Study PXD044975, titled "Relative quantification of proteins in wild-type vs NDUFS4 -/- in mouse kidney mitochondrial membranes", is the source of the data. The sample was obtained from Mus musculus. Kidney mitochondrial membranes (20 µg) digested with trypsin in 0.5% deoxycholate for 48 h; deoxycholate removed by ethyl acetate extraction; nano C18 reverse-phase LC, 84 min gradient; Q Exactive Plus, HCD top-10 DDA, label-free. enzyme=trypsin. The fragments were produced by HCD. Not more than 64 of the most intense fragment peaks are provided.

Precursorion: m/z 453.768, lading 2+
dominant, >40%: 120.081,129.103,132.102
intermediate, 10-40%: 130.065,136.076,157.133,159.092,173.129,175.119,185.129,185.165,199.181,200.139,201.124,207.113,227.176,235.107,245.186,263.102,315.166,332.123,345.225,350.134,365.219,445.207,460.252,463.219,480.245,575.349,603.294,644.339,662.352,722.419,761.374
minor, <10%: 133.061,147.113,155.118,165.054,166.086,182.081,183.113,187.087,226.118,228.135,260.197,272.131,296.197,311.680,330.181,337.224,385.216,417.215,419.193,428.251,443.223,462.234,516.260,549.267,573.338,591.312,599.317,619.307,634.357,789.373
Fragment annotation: 132.10 is y1 +L, 245.19 is y2 +I, 200.14 is b2 +AK, 315.17 is b3 +D, 462.23 is b4 +F, 549.27 is b5 +S, 662.35 is b6 +L, 227.18 is y2-H2O, 183.11 is b2-NH3, 445.21 is b4-NH3, 644.34 is b6-H2O, 634.36 is a6, 332.12 is int DFS-H2O, 350.13 is int DFS, 463.22 is int DFSL, 120.08 is immonium F
Peptide call: AKDFSLIL
Posterior probability: 0.99
Modifications: none; Calculated monoisotopic mass: 905.5222 Da; Share of listed intensity explained: 36%; Bonds covered: 6 of 7; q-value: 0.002; Species: Mus musculus; Termini: one end was not made by the enzyme